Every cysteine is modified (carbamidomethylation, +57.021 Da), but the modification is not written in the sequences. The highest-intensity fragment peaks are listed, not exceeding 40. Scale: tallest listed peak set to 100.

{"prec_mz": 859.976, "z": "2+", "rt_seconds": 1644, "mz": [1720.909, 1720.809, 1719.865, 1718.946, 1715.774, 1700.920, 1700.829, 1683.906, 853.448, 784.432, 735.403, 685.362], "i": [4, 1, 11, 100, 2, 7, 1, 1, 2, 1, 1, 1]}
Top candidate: NQKDKAVSIYLNPTK
Assignment confidence: 0.60
Fragment ions: 685.362 -> b6+, 735.403 -> y6+, 784.432 -> b7+, 853.448 -> b8-H2O+, 1718.946 -> prec+

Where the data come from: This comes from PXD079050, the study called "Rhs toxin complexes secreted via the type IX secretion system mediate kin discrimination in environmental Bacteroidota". Organism: Chryseobacterium nematophagum. Conditions of this sample: material: culture supernatant (secreted proteins); genotype: wild type; time: overnight culture; extract: TCA precipitation. Enzymatic digestion was performed using trypsin. Spectra were acquired on timsTOF HT.